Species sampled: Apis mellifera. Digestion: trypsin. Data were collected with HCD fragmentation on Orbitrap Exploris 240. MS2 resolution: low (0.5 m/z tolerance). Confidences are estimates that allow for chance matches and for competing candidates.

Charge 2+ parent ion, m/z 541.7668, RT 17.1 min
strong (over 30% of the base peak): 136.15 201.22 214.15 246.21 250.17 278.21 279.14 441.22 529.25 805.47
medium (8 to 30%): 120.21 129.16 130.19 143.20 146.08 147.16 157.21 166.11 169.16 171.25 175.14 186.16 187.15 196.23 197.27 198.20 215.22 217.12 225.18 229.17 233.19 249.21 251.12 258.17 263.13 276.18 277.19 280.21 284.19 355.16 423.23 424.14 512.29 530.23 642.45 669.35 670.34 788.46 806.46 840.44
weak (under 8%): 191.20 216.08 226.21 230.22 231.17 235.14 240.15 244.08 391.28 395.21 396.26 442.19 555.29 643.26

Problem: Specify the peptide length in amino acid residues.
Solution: 9 residues in total.

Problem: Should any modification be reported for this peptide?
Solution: No, none.

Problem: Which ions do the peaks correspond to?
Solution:
* 175.14 = y1+ +R
* 246.21 = y2+ +A
* 529.25 = y5+ +PGE
* 642.45 = y6+ +I
* 805.47 = y7+ +Y
* 278.21 = b2+ +NY
* 441.22 = b3+ +Y
* 157.21 = y1-H2O+
* 229.17 = y2-NH3+
* 512.29 = y5-NH3+
* 788.46 = y7-NH3+
* 423.23 = b3-H2O+
* 424.14 = b3-NH3+
* 250.17 = a2+
* 136.15 = imm Y
* 442.19 = b3+ iso1
* 530.23 = y5+ iso1
* 643.26 = y6+ iso1
* 806.46 = y7+ iso1

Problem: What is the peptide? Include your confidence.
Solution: NYYIPGEAR
Conf.: 99%

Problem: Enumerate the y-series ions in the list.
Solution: y1, y2, y5, y6 and y7.

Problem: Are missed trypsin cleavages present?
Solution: Missed cleavages: none.

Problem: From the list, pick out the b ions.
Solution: b2 and b3.